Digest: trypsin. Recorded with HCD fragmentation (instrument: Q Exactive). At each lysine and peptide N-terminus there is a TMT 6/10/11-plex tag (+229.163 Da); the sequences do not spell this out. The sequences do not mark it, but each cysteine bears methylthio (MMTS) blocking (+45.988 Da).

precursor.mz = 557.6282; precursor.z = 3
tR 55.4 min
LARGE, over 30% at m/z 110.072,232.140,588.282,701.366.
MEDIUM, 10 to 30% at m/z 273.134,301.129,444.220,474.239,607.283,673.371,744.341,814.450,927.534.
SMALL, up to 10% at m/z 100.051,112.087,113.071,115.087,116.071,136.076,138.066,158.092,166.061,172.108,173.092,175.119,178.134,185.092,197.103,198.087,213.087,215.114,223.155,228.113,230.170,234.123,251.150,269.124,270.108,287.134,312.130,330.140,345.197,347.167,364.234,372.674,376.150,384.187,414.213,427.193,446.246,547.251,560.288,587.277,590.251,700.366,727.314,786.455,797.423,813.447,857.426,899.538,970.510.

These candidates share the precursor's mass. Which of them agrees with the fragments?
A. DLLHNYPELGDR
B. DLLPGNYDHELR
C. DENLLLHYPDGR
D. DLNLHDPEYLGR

Candidate C. Matching the b and y ions to the spectrum gives 3 for A, 2 for B, 15 for C and 3 for D.

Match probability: 99%
Fragment annotation:
110.072 Imm-H
232.140 y2
588.282 b3
701.366 b4
444.220 y4
814.450 b5
607.283 y5
673.371 a4
744.341 y6
273.134 internal-HY-CO
474.239 b2
301.129 internal-HY
927.534 b6
427.193 y4-NH3
251.150 internal-LH
857.426 y7
175.119 y1
560.288 a3
372.674 y6 2+
786.455 a5
345.197 b1
158.092 y1-NH3
136.076 Imm-Y
213.087 internal-PD
215.114 y2-NH3
330.140 y3-NH3
414.213 internal-LHY
112.087 Imm-R-NH3
223.155 internal-LH-CO
590.251 y5-NH3
230.170 cleaved tag
347.167 y3
270.108 internal-PDG
899.538 a6
446.246 a2
185.092 internal-PD-CO
727.314 y6-NH3
376.150 internal-YPD
970.510 y8
797.423 b5-NH3
364.234 internal-LLH